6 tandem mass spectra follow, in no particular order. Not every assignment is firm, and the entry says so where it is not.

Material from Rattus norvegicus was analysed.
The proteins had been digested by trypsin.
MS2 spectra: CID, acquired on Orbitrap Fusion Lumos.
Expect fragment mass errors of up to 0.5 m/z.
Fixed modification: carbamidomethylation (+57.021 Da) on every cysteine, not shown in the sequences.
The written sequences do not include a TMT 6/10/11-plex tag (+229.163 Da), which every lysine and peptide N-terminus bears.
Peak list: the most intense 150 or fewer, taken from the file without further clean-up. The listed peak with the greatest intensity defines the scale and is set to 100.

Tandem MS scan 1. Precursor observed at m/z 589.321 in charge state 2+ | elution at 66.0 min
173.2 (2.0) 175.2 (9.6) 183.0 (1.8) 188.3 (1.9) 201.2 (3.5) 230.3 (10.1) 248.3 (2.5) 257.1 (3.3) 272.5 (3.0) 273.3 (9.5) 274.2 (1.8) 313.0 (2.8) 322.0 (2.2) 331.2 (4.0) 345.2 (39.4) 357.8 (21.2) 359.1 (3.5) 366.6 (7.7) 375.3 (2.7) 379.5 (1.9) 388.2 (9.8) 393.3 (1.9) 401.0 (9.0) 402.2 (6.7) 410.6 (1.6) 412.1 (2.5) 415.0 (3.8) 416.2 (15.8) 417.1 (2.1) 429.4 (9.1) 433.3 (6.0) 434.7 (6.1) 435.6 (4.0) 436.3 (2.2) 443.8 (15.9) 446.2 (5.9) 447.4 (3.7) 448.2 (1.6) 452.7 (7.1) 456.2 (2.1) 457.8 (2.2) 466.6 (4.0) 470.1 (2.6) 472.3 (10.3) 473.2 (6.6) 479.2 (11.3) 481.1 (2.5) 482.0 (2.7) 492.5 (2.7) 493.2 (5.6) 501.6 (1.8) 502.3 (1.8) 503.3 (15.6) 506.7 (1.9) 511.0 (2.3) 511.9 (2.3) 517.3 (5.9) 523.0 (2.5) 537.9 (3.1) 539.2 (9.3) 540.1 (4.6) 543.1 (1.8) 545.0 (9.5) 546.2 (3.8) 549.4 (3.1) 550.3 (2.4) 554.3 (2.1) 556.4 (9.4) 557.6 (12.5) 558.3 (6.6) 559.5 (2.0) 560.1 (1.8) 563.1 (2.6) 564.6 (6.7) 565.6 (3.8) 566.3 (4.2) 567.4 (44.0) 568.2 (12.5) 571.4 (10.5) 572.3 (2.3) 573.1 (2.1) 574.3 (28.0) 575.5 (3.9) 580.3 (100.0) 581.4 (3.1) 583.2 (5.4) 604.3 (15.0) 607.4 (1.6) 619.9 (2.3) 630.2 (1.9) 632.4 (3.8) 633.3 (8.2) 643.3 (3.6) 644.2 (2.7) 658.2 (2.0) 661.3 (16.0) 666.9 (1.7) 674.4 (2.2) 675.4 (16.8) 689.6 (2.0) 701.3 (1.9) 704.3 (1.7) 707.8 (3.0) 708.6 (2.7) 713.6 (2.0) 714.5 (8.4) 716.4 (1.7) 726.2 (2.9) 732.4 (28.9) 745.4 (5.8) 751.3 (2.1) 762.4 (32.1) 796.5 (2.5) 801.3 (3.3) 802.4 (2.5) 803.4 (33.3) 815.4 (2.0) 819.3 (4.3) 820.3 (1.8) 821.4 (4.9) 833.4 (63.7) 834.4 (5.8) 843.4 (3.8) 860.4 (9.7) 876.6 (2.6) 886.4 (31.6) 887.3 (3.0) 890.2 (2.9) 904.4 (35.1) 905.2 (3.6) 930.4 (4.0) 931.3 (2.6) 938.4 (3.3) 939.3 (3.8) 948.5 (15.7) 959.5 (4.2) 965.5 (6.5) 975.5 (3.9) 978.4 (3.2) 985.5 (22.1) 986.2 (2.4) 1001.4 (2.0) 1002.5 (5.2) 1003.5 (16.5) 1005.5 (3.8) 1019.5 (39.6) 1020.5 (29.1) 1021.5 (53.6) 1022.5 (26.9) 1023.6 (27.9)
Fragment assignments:
175.2: y1 +R
375.3: y3 +TV
446.2: y4 +A
517.3: y5 +A
604.3: y6 +S
675.4: y7 +A
762.4: y8 +S
833.4: y9 +A
345.2: b1 +D
416.2: b2 +A
503.3: b3 +S
574.3: b4 +A
661.3: b5 +S
732.4: b6 +A
803.4: b7 +A
904.4: b8 +T
1003.5: b9 +V
257.1: y2-NH3
815.4: y9-H2O
556.4: b4-H2O
643.3: b5-H2O
886.4: b8-H2O
985.5: b9-H2O
388.2: a2
633.3: a5
580.3: p-H2O++
417.1: b2 isotope
575.5: b4 isotope
834.4: y9 isotope
887.3: b8-H2O isotope
905.2: b8 isotope
Best match: DASASAATVR 0.99
From protein: Aflatoxin B1 aldehyde reductase member 2 (Akr7a2, Q8CG45)
Residues: 60-69

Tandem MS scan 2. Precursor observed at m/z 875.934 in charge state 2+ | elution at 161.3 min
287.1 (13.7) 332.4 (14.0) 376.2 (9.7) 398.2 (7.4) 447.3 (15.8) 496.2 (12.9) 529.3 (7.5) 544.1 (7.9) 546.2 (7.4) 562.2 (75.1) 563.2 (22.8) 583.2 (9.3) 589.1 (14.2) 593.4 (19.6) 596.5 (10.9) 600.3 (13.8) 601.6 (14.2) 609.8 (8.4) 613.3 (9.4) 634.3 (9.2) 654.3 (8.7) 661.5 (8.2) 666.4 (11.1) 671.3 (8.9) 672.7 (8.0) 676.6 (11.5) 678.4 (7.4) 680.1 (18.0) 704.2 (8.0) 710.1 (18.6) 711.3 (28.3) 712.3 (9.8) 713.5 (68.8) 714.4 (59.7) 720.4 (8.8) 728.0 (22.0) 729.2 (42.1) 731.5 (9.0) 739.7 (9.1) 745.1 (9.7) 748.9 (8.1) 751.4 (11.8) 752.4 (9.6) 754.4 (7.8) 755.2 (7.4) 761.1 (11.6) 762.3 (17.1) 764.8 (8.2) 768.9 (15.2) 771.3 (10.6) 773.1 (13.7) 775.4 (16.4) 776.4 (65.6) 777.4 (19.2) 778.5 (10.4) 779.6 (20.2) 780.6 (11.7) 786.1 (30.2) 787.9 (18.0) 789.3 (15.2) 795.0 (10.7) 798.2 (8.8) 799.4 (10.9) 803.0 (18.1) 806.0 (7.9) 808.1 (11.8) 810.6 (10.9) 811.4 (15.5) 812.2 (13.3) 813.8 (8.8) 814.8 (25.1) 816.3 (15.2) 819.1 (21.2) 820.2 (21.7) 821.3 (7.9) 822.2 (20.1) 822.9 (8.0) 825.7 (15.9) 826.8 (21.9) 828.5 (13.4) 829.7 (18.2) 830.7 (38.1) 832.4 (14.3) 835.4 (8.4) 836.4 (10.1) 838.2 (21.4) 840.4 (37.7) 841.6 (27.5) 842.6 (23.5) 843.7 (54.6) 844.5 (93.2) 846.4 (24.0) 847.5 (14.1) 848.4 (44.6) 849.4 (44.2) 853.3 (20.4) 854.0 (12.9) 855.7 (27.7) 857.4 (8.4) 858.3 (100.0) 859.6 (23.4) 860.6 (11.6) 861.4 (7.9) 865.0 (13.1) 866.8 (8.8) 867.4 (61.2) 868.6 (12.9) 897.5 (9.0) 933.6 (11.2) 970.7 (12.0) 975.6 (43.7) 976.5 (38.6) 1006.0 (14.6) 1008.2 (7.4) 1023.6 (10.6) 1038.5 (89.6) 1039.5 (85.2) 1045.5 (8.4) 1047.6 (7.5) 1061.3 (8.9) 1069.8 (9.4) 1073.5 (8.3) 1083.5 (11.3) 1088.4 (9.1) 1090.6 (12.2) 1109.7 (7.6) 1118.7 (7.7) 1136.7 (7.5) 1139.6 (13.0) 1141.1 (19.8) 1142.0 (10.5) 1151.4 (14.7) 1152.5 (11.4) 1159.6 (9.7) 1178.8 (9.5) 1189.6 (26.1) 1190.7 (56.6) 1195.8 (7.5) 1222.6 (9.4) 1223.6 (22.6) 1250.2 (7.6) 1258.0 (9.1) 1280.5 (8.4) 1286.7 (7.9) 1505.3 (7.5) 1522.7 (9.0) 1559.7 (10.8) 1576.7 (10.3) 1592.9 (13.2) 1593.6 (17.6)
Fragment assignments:
529.3: y5
600.3: y6 +A
713.5: y7 +I
828.5: y8 +D
975.6: y9 +F
1090.6: y10 +D
1189.6: y11 +V
287.1: b1 +G
447.3: b2 +C
562.2: b3 +D
776.4: b5 +VD
1038.5: b7 +FD
1222.6: b9 +IA
1073.5: y10-NH3
1286.7: y12-H2O
563.2: b3 isotope
777.4: b5 isotope
Best match: GCDVDFDIAGPSIR 0.99
From protein: Non-selective voltage-gated ion channel VDAC1 (Vdac1, Q9Z2L0)
Residues: 126-139

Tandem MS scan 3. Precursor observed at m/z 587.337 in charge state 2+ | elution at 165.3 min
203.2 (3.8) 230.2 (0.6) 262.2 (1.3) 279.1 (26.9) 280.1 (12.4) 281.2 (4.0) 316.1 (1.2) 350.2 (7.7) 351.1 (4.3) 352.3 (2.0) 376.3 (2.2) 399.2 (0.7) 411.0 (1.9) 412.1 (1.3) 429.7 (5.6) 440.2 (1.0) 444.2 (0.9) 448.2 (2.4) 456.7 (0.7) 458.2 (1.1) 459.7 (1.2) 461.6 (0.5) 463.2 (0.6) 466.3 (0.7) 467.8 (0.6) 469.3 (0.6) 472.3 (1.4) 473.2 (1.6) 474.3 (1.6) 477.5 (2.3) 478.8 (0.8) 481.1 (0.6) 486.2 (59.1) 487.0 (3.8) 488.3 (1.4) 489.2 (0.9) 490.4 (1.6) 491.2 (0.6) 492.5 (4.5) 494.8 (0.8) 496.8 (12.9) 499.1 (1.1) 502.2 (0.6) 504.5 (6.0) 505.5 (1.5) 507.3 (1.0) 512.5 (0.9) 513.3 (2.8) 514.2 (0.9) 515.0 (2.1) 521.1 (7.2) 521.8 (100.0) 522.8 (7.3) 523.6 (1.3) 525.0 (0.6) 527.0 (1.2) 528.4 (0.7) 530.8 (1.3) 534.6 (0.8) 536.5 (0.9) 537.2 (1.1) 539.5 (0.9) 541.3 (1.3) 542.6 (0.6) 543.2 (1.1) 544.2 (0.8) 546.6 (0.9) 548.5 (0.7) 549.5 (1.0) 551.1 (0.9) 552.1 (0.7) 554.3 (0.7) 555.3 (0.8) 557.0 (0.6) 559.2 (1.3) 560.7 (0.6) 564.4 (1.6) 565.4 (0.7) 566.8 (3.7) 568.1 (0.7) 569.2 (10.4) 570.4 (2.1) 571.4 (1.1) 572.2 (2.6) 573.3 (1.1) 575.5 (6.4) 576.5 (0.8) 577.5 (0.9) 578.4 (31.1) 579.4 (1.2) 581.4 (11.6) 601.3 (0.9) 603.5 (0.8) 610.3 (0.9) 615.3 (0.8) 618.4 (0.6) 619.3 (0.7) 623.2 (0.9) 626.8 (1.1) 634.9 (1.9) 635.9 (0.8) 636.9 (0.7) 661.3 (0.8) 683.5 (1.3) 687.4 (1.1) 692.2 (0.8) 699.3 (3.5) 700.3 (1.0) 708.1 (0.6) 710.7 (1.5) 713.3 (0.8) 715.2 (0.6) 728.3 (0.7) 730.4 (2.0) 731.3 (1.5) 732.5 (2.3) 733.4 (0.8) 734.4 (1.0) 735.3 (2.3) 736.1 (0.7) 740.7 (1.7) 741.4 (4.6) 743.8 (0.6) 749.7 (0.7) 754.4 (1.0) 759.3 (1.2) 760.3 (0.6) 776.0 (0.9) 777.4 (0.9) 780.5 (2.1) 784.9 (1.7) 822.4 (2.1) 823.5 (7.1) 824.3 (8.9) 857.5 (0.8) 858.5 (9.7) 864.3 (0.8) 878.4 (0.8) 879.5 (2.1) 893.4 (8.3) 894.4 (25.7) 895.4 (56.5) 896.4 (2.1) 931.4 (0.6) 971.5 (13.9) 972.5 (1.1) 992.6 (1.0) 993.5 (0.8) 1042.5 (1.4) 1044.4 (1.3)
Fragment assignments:
203.2: y2 +AL
730.4: b5
858.5: b6 +Q
971.5: b7 +I
578.4: p-H2O++
972.5: b7 isotope
Best match: GSLNEQIAL 0.80

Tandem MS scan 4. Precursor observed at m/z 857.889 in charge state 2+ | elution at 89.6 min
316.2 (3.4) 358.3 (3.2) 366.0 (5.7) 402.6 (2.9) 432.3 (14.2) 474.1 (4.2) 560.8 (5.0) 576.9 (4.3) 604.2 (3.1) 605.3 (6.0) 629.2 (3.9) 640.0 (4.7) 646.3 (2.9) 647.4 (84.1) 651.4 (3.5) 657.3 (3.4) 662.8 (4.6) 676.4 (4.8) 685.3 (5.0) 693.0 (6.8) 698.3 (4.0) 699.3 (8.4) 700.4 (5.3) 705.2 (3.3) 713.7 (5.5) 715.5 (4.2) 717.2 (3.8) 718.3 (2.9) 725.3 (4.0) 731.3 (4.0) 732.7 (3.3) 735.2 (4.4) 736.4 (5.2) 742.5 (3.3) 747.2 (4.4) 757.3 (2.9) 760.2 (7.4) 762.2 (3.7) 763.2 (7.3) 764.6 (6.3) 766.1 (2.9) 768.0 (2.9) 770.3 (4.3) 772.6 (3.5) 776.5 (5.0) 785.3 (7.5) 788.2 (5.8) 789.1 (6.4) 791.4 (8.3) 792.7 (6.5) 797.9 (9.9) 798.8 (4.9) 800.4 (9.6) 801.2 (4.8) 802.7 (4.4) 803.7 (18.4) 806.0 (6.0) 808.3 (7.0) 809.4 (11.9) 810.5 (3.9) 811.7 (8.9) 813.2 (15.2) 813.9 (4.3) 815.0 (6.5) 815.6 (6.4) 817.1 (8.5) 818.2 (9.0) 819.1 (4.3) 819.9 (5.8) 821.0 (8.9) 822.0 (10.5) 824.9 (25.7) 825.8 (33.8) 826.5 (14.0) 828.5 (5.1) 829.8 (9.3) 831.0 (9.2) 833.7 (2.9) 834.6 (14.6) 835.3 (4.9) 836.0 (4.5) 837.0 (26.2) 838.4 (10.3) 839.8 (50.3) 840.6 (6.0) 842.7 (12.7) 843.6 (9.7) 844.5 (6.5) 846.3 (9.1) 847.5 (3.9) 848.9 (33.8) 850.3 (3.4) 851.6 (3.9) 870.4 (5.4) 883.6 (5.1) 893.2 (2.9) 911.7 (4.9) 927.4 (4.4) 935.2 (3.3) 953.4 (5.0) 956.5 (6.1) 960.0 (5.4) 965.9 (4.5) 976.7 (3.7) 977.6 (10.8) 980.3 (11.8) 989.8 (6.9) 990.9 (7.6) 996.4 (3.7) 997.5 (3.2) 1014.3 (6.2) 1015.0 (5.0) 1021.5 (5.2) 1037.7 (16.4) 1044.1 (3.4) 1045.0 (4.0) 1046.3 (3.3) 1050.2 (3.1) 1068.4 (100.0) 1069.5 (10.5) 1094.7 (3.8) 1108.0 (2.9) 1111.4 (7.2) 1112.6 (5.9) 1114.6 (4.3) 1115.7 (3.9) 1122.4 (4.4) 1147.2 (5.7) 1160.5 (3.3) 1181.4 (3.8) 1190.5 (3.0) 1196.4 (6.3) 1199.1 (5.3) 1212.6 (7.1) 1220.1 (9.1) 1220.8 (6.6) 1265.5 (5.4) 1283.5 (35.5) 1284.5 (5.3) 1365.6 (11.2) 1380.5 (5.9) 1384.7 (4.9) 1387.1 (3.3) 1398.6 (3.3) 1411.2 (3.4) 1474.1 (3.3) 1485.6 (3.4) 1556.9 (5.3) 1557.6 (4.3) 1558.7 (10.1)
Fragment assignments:
647.4: y7
980.3: y10 +SMD
1283.5: y13 +SSE
1398.6: y14 +D
953.4: b7
1068.4: b8 +D
1380.5: y14-H2O
717.2: b5-H2O
432.3: y4 or b2
848.9: p-H2O++
1069.5: b8 isotope
1284.5: y13 isotope
Best match: SDSSESMDSGAGSIR 0.99

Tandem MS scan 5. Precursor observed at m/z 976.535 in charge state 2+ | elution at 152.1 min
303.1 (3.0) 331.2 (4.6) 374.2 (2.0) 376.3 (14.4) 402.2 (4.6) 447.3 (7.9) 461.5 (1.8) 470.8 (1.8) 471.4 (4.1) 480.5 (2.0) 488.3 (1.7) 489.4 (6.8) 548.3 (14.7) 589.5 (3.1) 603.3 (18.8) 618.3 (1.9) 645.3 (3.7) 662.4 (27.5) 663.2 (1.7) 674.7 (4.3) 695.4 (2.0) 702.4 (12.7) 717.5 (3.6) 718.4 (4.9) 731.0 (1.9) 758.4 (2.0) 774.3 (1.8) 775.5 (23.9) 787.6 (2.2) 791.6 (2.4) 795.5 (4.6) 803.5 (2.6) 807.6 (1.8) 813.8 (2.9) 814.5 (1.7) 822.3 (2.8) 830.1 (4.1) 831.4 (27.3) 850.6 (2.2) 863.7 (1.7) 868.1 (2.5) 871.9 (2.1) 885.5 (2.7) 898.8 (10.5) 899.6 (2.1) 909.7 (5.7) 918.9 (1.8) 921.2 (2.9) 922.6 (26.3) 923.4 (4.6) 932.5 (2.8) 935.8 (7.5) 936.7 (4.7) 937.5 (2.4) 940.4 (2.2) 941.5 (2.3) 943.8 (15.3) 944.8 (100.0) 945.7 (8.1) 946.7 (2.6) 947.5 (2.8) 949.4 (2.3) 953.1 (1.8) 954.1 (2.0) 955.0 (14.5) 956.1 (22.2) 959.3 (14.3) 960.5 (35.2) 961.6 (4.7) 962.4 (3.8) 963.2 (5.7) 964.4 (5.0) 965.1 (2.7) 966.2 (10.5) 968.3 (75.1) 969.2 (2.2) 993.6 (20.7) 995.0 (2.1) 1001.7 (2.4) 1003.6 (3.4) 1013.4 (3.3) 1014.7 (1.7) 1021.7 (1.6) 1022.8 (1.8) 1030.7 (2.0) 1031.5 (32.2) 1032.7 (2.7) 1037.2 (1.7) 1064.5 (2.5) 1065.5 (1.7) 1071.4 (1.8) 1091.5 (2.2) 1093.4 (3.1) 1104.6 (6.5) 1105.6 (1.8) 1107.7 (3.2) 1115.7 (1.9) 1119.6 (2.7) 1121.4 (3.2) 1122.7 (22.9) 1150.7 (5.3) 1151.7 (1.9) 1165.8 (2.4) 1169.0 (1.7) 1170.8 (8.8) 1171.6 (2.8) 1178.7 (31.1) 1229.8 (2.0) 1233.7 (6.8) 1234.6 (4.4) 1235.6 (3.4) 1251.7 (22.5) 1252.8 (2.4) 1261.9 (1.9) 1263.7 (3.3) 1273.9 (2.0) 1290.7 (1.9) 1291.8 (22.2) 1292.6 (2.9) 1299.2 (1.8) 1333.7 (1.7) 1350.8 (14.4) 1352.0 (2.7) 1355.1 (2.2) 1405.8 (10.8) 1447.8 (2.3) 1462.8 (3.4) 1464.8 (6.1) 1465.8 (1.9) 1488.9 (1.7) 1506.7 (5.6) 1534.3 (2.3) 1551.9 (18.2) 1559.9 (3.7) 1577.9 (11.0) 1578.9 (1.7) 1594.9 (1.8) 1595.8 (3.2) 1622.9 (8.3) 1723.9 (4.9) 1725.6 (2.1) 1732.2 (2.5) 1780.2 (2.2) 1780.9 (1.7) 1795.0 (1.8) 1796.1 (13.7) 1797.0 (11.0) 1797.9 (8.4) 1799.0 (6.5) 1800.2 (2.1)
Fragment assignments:
376.3: y1 +K
589.5: y3 +GR
717.5: y5 +GA
831.4: y7 +GG
1030.7: y10 +AAG
922.6: b8
993.6: b9 +A
1064.5: b10 +A
1178.7: b12 +GG
1065.5: b10 isotope
Best match: YSGGGSALAAGGGGAGRK 0.99
From protein: Polypeptide N-acetylgalactosaminyltransferase (Galnt2, D3ZFD2)
Residues: 24-41

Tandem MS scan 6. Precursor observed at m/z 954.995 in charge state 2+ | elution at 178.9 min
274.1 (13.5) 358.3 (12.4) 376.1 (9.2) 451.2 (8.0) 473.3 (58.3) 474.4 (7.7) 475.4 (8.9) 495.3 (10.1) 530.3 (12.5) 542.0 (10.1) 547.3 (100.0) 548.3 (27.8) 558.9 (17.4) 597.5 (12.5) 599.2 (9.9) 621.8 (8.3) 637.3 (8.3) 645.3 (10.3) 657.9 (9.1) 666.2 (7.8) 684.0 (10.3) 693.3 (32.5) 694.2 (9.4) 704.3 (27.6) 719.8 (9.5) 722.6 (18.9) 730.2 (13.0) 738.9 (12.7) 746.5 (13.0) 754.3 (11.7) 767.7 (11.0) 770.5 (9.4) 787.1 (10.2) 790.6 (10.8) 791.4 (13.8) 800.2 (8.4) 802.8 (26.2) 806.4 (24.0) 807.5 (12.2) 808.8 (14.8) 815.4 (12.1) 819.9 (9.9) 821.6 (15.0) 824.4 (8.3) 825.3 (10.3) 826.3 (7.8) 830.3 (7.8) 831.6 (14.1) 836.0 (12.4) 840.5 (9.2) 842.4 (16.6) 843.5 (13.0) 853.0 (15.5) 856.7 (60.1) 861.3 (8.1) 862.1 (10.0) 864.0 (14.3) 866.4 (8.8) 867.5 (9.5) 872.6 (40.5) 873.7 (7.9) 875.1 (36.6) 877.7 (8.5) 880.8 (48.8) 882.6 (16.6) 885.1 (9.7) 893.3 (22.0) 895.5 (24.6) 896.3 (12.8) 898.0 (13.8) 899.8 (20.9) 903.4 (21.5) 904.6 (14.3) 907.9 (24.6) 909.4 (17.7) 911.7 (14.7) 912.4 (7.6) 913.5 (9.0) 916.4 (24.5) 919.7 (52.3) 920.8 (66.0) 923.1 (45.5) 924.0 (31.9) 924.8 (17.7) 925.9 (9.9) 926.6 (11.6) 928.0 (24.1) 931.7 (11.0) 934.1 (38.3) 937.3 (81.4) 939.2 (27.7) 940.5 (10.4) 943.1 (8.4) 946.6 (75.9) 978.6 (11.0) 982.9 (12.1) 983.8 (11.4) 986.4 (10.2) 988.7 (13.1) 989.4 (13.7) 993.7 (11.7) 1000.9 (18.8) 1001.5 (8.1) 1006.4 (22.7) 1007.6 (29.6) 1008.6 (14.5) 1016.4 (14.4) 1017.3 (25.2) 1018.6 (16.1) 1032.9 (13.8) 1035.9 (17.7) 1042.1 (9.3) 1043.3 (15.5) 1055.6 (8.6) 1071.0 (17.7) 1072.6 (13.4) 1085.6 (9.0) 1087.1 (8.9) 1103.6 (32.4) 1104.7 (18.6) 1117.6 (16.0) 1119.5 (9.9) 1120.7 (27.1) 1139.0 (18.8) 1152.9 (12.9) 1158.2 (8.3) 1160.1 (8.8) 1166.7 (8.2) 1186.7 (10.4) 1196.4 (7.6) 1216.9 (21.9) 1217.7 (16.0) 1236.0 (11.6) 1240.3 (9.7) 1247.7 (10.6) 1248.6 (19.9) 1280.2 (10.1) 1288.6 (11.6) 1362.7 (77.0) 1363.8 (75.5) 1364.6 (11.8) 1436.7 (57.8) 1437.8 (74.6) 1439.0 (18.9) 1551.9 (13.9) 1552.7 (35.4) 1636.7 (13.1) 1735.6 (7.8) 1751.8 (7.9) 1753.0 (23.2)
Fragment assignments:
274.1: y2 +VR
547.3: y5 +SGE
903.4: y8 +LQD
1016.4: y9 +L
1103.6: y10 +S
1436.7: y13 +GYL
1551.9: y14 +D
358.3: b1 +Q
473.3: b2 +D
530.3: b3 +G
693.3: b4 +Y
806.4: b5 +L
1247.7: b9
1362.7: b10 +D
645.3: y6-NH3
474.4: b2 isotope
548.3: y5 isotope
694.2: b4 isotope
807.5: b5 isotope
904.6: y8 isotope
1104.7: y10 isotope
1363.8: b10 isotope
Best match: QDGYLSLLQDSGEVR 0.99